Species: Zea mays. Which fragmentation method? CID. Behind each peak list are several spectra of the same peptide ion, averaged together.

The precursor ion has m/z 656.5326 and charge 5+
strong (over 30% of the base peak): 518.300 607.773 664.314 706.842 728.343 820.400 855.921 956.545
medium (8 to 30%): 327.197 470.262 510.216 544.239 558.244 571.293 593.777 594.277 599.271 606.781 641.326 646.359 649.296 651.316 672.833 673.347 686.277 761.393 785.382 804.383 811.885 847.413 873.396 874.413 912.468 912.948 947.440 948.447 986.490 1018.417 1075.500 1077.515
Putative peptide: GHFPEPTHDPVIQIANLVTHQGEDQPFVR (prob. 0.99)
Modified residues: none | Molecular formula: C147H220N42O44 | Calculated mass: 3277.6269 Da | Share of listed intensity explained: 69%
Explained peaks:
607.773 → b11++
728.343 → b13++
664.314 → b12++
518.300 → y4
855.921 → y15++
820.400 → b15++
706.842 → y12++
811.885 → b15-NH3++
646.359 → y5
761.393 → y6
948.447 → y8 M+1
912.468 → y16++
947.440 → y8
1075.500 → y9
1018.417 → b9
847.413 → y15-NH3++
651.316 → y17+++
606.781 → y10++
873.396 → y7-NH3
558.244 → b10++
327.197 → int NLV